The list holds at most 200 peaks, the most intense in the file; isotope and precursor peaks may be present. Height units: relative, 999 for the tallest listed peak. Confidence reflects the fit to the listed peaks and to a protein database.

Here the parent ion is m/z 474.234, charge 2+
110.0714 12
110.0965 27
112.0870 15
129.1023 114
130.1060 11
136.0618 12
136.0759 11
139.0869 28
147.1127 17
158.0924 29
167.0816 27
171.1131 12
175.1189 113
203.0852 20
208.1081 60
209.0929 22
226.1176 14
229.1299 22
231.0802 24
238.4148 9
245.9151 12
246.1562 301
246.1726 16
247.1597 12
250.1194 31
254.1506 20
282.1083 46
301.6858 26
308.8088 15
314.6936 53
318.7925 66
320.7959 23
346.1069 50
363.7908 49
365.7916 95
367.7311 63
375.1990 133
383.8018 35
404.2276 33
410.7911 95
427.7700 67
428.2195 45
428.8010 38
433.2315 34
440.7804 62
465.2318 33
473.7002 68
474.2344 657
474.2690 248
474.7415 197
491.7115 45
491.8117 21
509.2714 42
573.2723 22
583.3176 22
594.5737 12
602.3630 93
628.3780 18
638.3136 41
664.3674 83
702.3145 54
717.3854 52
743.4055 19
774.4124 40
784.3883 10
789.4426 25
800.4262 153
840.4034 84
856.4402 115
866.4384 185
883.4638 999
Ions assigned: y1 +R 175.1189, y2 +A 246.1562, y3 +E 375.1990, y5 +KV 602.3630, y5(2+) 301.6858, y6 +D 717.3854, y7 +G 774.4124, b2 +(+26.02)-M(+15.99)G 231.0802, b3 +D 346.1069, b5 +KV 573.2723, b6 +E 702.3145, y1-NH3 158.0924, y2-NH3 229.1299, b2-CH4SO 167.0816, b3-CH4SO 282.1083, b5-CH4SO 509.2714, b6-CH4SO 638.3136, a2 203.0852, prec-H2O(2+) 465.2318, prec(2+) 474.2344, imm R-NH3 112.0870, y2+i 247.1597
Proposed peptide: (+26.02)-M(+15.99)GDKVEAR 80%
Precursor neutral mass: 946.453 Da

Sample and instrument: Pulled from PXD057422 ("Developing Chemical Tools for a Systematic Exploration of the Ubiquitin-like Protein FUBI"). The analysed material came from Homo sapiens. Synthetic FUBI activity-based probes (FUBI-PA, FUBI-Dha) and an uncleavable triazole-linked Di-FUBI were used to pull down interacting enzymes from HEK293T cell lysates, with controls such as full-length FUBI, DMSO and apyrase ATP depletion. Sample conditions: strain: HEK293T; material: cell lysate pulldown; extract: neutravidin affinity pulldown. The sample was digested using trypsin. Instrument for these spectra: Orbitrap Exploris 480. Note that fragments of known charge are reported as if singly charged.